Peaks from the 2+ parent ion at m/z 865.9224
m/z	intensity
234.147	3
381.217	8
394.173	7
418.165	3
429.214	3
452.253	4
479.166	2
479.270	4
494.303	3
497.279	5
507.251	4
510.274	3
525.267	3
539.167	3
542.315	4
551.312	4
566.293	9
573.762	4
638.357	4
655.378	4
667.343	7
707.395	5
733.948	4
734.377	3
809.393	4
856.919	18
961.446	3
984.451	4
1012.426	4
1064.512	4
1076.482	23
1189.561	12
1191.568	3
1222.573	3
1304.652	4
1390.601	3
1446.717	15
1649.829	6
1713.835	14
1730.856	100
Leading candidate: NGLGSILDM(ox)FTGGAFSK, 0.99
Modified residues: oxidation on M9 | Calculated monoisotopic mass: 1729.8345 Da | Mass error: -2.5 ppm | Intensity explained: 70% | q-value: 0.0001 | Taxon: Flavobacterium johnsoniae | Neutral mass: 1729.830 Da | Order not shown by the fragments: N1-L3, G4-S5, M9-F10, S16-K17
Assigned peaks: 234.147 [y2], 381.217 [y3], 452.253 [y4], 566.293 [y6], 667.343 [y7], 961.446 [y9], 1076.482 [y10], 1189.561 [y11], 1446.717 [y14], 429.214 [b5], 655.378 [b7], 1064.512 [b10], 1222.573 [b12], 525.267 [b6-NH3], 638.357 [b7-NH3], 856.919 [prec-H2O++], 1730.856 [prec]

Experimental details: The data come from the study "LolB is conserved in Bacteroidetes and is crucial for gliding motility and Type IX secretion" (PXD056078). organism=Flavobacterium johnsoniae. Proteolysis was carried out with trypsin. Acquisition instrument: timsTOF Pro.